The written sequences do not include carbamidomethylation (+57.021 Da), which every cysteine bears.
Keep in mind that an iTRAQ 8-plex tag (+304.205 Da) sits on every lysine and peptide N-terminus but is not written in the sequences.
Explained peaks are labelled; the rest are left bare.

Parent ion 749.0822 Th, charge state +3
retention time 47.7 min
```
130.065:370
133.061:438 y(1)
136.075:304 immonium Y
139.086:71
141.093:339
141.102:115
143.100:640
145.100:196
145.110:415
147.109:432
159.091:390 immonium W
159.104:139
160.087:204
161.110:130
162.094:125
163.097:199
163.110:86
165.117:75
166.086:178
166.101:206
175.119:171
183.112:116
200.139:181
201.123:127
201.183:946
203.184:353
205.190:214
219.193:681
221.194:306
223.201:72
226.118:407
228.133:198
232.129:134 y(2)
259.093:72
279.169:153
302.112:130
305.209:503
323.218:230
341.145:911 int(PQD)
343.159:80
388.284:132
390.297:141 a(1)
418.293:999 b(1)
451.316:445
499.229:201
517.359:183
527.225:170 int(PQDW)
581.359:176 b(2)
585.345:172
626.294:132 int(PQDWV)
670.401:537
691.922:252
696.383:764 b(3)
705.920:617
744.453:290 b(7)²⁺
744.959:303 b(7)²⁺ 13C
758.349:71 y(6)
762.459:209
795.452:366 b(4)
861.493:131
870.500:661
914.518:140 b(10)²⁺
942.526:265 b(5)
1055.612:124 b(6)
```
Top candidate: LYDVFLKPQDWVN
Certainty: near certain
Modifications: only the fixed ones
Theoretical neutral mass: 2244.2404 Da
Matched intensity: 33%
Taxon: Microcystis aeruginosa
Neutral mass: 2244.225 Da
Peptide ends: one end was not made by the enzyme

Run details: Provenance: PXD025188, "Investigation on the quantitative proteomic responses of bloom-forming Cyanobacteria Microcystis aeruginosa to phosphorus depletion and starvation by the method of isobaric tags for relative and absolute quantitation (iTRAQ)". Sample origin: Microcystis aeruginosa. Conditions of this sample: strain: FACHB-905; material: cells; medium: BG-11 with varied phosphorus; time: 7 days; mixed conditions: phosphorus 5.4 mg/L (2 replicates), 0.054 mg/L (3 replicates), 0 mg/L (3 replicates); fraction: SCX fraction 5. The digestion used trypsin. The measurements used Q Exactive HF as the mass spectrometer and HCD for fragmentation.